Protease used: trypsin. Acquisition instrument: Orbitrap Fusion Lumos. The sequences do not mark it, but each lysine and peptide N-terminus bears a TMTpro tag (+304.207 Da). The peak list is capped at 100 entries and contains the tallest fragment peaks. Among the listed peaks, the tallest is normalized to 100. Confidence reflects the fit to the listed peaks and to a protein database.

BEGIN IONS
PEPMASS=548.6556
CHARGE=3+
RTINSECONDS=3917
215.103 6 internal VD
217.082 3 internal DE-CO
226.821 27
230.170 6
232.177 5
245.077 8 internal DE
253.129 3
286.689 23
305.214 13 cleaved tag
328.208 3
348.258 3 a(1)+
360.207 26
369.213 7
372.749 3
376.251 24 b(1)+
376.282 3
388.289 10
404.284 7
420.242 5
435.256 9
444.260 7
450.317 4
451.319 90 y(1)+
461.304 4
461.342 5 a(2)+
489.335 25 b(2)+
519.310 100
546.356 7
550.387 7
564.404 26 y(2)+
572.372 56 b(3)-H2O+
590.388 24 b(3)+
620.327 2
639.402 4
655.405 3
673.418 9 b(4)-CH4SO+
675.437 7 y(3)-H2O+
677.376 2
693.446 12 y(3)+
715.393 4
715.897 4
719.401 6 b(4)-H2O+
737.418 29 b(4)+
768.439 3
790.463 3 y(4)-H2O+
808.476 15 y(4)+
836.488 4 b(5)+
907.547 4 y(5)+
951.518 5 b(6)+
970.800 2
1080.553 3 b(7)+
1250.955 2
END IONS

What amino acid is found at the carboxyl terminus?
Lysine, K.

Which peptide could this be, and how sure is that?
AITM[+15.9949]VDELK 0.99

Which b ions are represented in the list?
b1, b2, b3, b4, b5, b6 and b7.